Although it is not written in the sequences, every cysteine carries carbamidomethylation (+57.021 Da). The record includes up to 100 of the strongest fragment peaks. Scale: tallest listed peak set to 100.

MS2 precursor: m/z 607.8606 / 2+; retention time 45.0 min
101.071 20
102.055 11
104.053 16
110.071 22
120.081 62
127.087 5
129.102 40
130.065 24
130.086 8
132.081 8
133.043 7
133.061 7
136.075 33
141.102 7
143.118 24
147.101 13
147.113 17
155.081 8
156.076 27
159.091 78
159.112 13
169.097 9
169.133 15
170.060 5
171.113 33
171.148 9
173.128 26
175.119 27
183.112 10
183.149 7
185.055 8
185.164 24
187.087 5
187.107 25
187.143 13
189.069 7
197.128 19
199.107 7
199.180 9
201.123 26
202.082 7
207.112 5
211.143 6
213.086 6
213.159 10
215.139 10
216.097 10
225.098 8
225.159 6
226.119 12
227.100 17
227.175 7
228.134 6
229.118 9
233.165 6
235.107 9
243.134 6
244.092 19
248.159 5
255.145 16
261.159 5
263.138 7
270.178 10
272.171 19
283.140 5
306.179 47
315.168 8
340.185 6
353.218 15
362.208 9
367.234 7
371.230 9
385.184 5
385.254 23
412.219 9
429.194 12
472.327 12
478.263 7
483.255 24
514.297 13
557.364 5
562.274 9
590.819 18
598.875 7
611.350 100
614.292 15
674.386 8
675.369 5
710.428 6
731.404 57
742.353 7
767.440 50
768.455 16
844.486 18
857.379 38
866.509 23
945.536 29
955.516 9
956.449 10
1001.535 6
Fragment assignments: y1 +R at 175.119, y4 +ALL at 472.327, y6 +SD at 674.386, y7 +G at 731.404, y8 +L at 844.486, y9 +T at 945.536, b2 +GL at 171.113, b3 +V at 270.178, b4 +T at 371.230, y10-NH3(2+) at 514.297, b4-H2O at 353.218, a2 at 143.118
First choice: GLVTLGSDALLR
Estimated probability: 0.99
Theoretical neutral mass: 1213.7030 Da; Precursor error: +3.0 ppm; Matched intensity: 16%; Bonds covered: 7 of 11; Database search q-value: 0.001; Neutral mass: 1213.707 Da; Order not shown by the fragments: G1-L2, S7-D8, A9-L11

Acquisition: The sample under study is from Arabidopsis thaliana. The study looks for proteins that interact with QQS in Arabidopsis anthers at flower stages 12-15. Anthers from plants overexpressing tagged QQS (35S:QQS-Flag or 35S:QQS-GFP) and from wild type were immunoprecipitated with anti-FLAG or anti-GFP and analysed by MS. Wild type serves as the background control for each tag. The sample: material: anthers; time: flower stage 12-15; genotype: wild type; extract: anti-FLAG immunoprecipitation. Cleaved with trypsin. The instrument in this experiment was LTQ; ions were fragmented by HCD.